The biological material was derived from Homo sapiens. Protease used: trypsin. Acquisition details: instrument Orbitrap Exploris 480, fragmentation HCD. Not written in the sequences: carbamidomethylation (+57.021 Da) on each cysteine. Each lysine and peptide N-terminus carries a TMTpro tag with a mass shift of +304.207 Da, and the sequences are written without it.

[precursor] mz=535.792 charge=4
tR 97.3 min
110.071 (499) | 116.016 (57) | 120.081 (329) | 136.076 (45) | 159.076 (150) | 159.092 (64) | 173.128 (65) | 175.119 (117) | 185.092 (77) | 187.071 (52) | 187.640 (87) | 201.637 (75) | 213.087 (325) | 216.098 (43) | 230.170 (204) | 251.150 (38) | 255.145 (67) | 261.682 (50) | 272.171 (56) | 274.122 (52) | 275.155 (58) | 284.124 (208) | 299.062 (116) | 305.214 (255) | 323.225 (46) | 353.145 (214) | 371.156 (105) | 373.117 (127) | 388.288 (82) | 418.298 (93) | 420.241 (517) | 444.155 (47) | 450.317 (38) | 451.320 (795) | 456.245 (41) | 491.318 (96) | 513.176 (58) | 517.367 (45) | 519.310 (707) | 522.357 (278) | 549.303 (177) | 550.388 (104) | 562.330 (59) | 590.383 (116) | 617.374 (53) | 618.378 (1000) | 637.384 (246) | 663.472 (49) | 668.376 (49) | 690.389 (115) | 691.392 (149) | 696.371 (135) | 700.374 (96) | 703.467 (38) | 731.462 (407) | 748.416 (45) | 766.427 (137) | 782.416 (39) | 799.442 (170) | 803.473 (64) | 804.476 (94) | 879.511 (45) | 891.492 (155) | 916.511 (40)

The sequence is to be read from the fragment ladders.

From precursor m/z 535.792 and charge 4+, the neutral mass comes to 2139.139 Da.

Series: y; read from: C-terminus; start: water plus a proton (19.018):
y1 451.320: +432.302 = K(+304.21)
y2 522.357: +71.037 = A
y3 637.384: +115.027 = D
y4 766.427: +129.043 = E
y5 879.511: +113.084 = L/I
From the final y ion to the whole peptide (MH+): 1260.64 = unidentified residues

b ladder from the N-terminus, baseline proton = 1.007:
b1 420.241: +419.234 = D with the terminal +304.21
b2 519.310: +99.069 = V
b3 618.378: +99.068 = V
b4 731.462: +113.084 = L/I
b5 891.492: +160.030 = C(+57.02)

Across the two ladders, b 891.492 to the complement of y 879.511: 370.15 = unidentified residues

These singly charged ions give only part of the sequence: DVVLC[370.15]LEDAK. L stands for leucine or isoleucine, which have the same mass.

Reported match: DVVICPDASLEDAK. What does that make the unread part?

The gap of 370.15 is PDAS, calculated 370.149.
Total: 2139.138 Da calculated, 2139.139 Da from the precursor.

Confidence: confident, 99%
Fragment matches:
ion	m/z
internal AS	159.076
internal PD-CO	185.092
internal DA	187.071
internal PD	213.087
y2^2+	261.682
internal IC	274.122
internal PDA	284.124
whole tag	305.214
internal PDAS	371.156
internal CPD	373.117
b1	420.241
internal CPDA	444.155
y1	451.320
a2	491.318
b2	519.310
y2	522.357
a3	590.383
b3	618.378
y3	637.384
a4	703.467
b4	731.462
y4-H2O	748.416
y4	766.427
y5	879.511
b5	891.492